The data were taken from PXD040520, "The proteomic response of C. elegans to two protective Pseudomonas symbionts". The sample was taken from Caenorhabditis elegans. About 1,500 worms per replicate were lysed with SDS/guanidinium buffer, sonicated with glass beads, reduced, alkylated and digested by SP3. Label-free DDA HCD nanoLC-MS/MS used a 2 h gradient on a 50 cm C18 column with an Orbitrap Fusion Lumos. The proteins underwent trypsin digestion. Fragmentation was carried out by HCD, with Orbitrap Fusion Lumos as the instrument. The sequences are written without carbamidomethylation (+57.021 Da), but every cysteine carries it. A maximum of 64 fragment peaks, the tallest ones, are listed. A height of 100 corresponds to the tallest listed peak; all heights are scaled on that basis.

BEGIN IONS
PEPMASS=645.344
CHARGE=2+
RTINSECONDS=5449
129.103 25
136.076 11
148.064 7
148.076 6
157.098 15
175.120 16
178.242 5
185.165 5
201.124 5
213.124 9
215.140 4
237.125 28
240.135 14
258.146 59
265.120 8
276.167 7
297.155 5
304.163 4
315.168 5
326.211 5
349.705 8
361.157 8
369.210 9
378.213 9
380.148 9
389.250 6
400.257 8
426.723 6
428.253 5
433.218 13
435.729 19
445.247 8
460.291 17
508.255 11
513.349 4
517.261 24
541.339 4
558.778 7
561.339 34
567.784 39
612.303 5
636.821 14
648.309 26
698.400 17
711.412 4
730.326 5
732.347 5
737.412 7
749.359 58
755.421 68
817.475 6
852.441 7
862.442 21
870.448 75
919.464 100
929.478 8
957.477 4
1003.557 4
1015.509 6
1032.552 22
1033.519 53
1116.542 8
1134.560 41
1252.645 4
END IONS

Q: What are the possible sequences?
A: SGLLGLTSQGSNR
Certainty: 0.99

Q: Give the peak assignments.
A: 175.12 = y1 | 240.14 = b3-H2O | 258.15 = b3 | 400.26 = a5 | 428.25 = b5 | 433.22 = y4 | 541.34 = b6 | 648.31 = y6 | 711.41 = b8-H2O | 749.36 = y7 | 862.44 = y8 | 919.46 = y9 | 1032.55 = y10